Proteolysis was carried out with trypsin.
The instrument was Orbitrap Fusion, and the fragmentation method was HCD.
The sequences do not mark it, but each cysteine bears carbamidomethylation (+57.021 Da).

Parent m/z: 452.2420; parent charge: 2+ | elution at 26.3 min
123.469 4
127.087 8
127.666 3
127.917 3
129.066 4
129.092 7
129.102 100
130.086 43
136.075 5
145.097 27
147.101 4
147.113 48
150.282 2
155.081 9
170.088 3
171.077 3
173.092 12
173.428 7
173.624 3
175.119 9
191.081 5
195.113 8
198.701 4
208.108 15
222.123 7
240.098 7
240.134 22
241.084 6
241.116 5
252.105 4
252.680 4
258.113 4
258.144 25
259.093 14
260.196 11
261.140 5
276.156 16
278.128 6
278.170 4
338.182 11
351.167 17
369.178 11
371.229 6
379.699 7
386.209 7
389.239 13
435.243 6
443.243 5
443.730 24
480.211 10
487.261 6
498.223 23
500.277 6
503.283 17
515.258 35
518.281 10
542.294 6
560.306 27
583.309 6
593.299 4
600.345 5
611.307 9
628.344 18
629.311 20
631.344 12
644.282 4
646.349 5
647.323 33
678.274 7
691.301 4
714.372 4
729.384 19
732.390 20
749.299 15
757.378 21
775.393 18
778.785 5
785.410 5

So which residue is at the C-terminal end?
Lysine [K].

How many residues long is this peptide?
Its length is 7 residues.

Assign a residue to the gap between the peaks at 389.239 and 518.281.
Peak-to-peak difference 129.042; matches glutamate (E), residue mass 129.043.

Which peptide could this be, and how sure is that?
1. KEQEELK, probability 0.99

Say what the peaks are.
- y1-H2O, 129.102
- y1-NH3, 130.086
- y1, 147.113
- b2-H2O, 240.134
- b2-NH3, 241.116
- b2, 258.144
- y2, 260.196
- b3-NH3, 369.178
- y3-H2O, 371.229
- b3, 386.209
- y3, 389.239
- precursor-H2O++, 443.243
- precursor-NH3++, 443.730
- b4-NH3, 498.223
- y4-H2O, 500.277
- y4, 518.281
- y5-NH3, 629.311
- b5, 644.282
- y5, 646.349
- b6, 757.378
- y6, 775.393

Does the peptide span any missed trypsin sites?
1, namely after K1.

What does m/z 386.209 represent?
The signal at m/z 386.209 corresponds to b3, namely the first 3 residues (KEQ), charge 1+.

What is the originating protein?
U2 snRNP-associated SURP motif-containing protein (U2SURP, O15042), residues 99 to 105.